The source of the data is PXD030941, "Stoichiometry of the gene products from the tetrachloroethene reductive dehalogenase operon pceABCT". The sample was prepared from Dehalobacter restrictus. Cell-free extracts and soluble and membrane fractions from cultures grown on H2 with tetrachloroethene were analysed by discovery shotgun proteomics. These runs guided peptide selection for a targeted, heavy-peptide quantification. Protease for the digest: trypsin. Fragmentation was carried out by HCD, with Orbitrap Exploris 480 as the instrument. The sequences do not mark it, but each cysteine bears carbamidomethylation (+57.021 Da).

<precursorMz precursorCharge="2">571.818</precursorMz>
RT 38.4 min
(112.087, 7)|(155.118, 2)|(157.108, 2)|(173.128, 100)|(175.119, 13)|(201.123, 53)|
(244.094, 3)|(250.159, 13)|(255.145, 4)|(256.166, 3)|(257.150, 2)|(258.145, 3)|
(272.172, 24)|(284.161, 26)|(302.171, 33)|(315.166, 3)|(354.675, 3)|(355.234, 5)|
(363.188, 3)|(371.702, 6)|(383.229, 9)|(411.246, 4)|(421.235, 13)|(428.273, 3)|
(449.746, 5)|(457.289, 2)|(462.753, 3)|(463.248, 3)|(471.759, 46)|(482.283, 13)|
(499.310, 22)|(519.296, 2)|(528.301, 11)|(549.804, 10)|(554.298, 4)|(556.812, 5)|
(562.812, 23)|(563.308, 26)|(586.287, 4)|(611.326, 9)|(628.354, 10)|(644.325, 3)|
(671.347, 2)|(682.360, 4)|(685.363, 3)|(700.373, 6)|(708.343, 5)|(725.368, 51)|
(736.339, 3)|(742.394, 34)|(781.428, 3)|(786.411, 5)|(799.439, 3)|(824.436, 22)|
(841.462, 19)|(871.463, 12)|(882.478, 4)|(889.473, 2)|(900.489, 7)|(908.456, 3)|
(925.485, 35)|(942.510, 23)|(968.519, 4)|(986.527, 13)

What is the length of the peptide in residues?
10 residues.

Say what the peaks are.
175.119 y1; 272.172 y2; 428.273 y3; 499.310 y4; 628.354 y5; 742.394 y6; 371.702 y6++; 841.462 y7; 421.235 y7++; 942.510 y8; 471.759 y8++; 528.301 y9++; 201.123 b2; 302.171 b3; 644.325 b6; 871.463 b8; 968.519 b9; 157.108 y1-H2O; 255.145 y2-NH3; 411.246 y3-NH3; 482.283 y4-NH3; 611.326 y5-NH3; 725.368 y6-NH3; 363.188 y6-NH3++; 824.436 y7-NH3; 925.485 y8-NH3; 462.753 y8-H2O++; 463.248 y8-NH3++; 519.296 y9-H2O++; 284.161 b3-H2O; 383.229 b4-H2O; 173.128 a2; 562.812 p-H2O++; 563.308 p-NH3++; 244.094 NE internal; 315.166 TVN internal; 112.087 imm(R-NH3)

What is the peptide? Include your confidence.
SLTVNEARPR
ID confidence: 0.99

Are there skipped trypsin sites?
It has none.

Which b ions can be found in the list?
b2, b3, b6, b8 and b9.

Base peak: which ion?
What appears at m/z 173.128 is a2, namely the first 2 residues (SL), charge 1+, minus CO.

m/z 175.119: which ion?
That peak, m/z 175.119, is y1: the last residue (R), charge 1+.